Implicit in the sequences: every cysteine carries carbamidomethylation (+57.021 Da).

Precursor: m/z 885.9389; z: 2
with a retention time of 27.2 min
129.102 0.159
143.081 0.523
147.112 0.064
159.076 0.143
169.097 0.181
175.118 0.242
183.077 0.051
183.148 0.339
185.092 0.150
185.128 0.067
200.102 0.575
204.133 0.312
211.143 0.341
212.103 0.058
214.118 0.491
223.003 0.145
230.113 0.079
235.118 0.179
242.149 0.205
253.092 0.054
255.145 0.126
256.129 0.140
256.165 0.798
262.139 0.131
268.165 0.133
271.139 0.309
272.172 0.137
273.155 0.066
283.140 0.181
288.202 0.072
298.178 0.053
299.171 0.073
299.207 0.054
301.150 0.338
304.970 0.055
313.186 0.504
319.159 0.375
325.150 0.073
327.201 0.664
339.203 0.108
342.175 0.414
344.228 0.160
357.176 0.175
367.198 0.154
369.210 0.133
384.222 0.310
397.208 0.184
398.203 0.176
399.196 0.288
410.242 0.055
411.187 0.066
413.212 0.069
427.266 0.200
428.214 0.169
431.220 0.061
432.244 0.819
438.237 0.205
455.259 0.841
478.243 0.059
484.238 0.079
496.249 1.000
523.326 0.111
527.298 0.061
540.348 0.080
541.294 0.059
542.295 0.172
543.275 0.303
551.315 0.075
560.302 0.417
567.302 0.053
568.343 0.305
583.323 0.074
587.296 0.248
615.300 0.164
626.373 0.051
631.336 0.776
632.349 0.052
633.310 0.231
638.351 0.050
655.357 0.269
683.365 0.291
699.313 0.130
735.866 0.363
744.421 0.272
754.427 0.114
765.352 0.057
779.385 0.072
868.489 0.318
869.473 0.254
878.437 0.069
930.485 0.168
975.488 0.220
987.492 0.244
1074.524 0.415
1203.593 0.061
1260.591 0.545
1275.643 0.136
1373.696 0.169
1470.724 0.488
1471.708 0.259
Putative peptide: AAASPLGESGPSIHPHDK
ID confidence: firm, 99%
Share of listed intensity explained: 33%; Bonds covered: 13 of 17; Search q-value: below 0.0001; Protein: RNA polymerase II subunit A C-terminal domain phosphatase (Ctdp1, Q7TSG2); Taxon: Mus musculus; Residues whose order the peaks leave open: G7-E8, P11-I13
Annotated peaks: 129.102 y1-H2O, 143.081 b2, 147.112 y1, 212.103 int AAS-H2O, 214.118 b3, 230.113 int AAS, 256.129 int ASP, 262.139 y2, 268.165 int PLG, 273.155 a4, 283.140 b4-H2O, 298.178 int SPL, 301.150 b4, 369.210 int ASPL, 397.208 int PLGE, 398.203 b5, 399.196 y3, 478.243 y4-H2O, 484.238 int PLGES, 496.249 y4, 615.300 y5-H2O, 633.310 y5, 735.866 y14++, 779.385 y15++, 930.485 y8, 987.492 y9, 1074.524 y10, 1260.591 y12, 1275.643 b14, 1373.696 y13, 1470.724 y14

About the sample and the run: The biological material was derived from Mus musculus. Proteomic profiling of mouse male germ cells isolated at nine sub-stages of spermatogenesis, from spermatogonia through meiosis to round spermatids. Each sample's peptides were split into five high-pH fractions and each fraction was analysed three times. Sample details: material: male germ cells; fraction: fraction 1. enzyme=trypsin. Data were collected with HCD fragmentation on Q Exactive HF.